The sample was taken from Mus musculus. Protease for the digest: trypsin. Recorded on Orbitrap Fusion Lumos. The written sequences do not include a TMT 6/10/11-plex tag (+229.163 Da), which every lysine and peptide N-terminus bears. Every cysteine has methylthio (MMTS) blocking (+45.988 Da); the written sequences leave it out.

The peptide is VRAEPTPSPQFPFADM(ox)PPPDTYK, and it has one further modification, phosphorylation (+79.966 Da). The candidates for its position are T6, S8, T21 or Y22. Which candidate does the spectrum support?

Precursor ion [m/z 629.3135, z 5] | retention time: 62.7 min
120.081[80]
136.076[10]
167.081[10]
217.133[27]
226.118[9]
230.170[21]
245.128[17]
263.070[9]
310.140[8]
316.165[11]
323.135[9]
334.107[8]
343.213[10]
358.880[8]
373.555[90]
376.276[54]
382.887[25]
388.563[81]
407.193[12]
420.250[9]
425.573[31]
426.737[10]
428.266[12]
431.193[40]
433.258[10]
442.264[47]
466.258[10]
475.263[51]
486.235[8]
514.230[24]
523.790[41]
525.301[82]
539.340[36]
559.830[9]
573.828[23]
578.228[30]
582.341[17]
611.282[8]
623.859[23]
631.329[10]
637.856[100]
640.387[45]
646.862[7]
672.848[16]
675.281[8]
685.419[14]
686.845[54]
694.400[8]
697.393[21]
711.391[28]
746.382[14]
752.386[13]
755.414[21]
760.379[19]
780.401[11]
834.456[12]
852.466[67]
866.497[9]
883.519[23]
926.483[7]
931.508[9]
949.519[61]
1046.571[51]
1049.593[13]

The observation of b6 2+ at 442.264 and b6 at 883.519 is consistent with S8 and inconsistent with T6. Judged by b10 2+ at 686.845, y5 at 852.466 and y6 at 949.519, the fit is to S8 and not to T21. The ion evidence from b10 2+ at 686.845, y5 at 852.466 and y6 at 949.519 matches a modified S8 and not a modification on Y22. The site of modification is S8; the peptide is VRAEPTPS(ph)PQFPFADM(ox)PPPDTYK.

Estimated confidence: confident
Ions assigned: imm(F) at 120.081, imm(Y) at 136.076, FP-CO internal at 217.133, PQ internal at 226.118, tag ion at 230.170, FP internal at 245.128, DM(ox) internal at 263.070, PPD internal at 310.140, PFA internal at 316.165, ADM(ox) internal at 334.107, b4 2+ at 343.213, y1 at 376.276, PPPD internal at 407.193, y5 2+ at 426.737, PFAD internal at 431.193, b6-H2O 2+ at 433.258, b6 2+ at 442.264, y6-H2O 2+ at 466.258, y6 2+ at 475.263, y7 2+ at 523.790, b8-H3PO4 2+ at 525.301, y2 at 539.340, b9-H3PO4 2+ at 573.828, PFADM(ox) internal at 578.228, b10-H3PO4 2+ at 637.856, y3 at 640.387, PFADM(ox)P internal at 675.281, b4 at 685.419, b10 2+ at 686.845, b11-H3PO4 2+ at 711.391, y4 at 755.414, b11 2+ at 760.379, y5-H2O at 834.456, y5 at 852.466, b6-NH3 at 866.497, b6 at 883.519, b15-H3PO4 2+ at 926.483, y6-H2O at 931.508, y6 at 949.519, y7 at 1046.571, b8-H3PO4 at 1049.593